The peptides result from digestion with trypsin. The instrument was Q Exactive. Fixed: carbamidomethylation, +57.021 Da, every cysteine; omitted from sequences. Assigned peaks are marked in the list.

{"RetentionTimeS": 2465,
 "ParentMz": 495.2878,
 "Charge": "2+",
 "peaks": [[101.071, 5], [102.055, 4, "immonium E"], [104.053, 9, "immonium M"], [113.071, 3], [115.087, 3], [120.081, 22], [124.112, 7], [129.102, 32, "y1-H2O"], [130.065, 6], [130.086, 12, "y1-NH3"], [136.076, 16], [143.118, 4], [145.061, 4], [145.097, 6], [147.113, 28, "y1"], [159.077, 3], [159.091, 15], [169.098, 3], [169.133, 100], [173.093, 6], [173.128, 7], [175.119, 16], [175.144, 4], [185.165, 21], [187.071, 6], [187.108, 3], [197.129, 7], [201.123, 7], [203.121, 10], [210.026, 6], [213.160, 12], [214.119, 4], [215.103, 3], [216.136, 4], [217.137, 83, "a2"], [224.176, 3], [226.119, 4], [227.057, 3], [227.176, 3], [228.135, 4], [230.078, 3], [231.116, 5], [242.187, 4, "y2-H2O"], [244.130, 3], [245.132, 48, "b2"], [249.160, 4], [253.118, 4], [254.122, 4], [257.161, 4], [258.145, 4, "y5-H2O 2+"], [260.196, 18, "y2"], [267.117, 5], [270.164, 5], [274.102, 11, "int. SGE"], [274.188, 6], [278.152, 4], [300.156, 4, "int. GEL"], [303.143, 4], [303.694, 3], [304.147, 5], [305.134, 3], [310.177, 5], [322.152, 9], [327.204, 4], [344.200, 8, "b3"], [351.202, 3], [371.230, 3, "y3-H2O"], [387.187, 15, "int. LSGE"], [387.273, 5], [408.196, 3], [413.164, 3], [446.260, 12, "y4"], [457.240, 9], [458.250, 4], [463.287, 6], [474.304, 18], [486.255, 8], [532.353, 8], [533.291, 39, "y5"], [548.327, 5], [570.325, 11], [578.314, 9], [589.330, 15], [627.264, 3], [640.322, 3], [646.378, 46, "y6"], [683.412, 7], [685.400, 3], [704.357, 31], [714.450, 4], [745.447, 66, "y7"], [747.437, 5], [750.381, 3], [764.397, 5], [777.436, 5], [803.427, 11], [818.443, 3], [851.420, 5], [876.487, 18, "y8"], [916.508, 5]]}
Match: LMVLSGELK
Probability correct: 99%
Elemental formula: C44H80N10O13S
Matched intensity: 43%
Cleavages seen: 7 of 8
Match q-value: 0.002
Residues the ladder does not order: G6-E7
Further peaks fit a co-eluting peptide: DKNVLLVDDSIVR (3+, m/z 495.95): y1 175.119, b2 244.130, y2 274.188, y3 387.273, b4 457.240, y4 474.304, b5 570.325, y5 589.330, b6 683.412, y6 704.357, y7 803.427, y8 916.508